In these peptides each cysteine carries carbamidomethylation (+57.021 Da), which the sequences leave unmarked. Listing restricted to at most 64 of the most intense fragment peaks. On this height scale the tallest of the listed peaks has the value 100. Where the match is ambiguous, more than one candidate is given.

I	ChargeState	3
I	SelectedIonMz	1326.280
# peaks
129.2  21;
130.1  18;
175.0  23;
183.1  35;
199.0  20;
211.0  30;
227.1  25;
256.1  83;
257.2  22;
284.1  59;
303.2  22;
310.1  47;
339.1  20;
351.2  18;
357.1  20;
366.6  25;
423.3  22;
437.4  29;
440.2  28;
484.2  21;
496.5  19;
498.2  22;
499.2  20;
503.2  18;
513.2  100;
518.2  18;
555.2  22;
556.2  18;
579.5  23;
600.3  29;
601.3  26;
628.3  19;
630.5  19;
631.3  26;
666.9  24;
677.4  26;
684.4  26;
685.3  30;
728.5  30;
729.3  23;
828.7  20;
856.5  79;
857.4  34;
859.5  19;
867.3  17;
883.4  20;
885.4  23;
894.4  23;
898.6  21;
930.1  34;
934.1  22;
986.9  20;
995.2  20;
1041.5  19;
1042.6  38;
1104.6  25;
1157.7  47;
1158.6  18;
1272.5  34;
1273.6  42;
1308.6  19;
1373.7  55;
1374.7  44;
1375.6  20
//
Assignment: EKEAPEPLVEEGSQGPEGESQPWLTDDADQQSPLQR, probability 0.90
Molecular formula: C168H258N46O66
Monoisotopic mass: 3975.8246 Da
Matched intensity: 39%
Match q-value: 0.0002
Assigned peaks: y1 +R at 175.0 | y2 +Q at 303.2 | y4 +PL at 513.2 | y5 +S at 600.3 | y6 +Q at 728.5 | y7 +Q at 856.5 | y9 +AD at 1042.6 | y10 +D at 1157.7 | y10²⁺ at 579.5 | y11 +D at 1272.5 | y12 +T at 1373.7 | b5 at 555.2 | b6 +E at 684.4 | b8 +PL at 894.4 | b12 at 1308.6 | b4-H2O at 440.2 | b21²⁺ or b10-H2O at 1104.6 | y7 isotope at 857.4 | y10 isotope at 1158.6 | y12 isotope at 1374.7

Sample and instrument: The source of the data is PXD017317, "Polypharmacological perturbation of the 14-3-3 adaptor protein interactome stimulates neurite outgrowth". Source species: Rattus norvegicus. Sample conditions: material: cortical neuron lysate; time: 7 days in vitro; extract: GST-14-3-3 epsilon pull-down. The digest was prepared with trypsin. The spectra were recorded on Orbitrap Fusion. Fragment masses are of low resolution, good to about 0.5 m/z.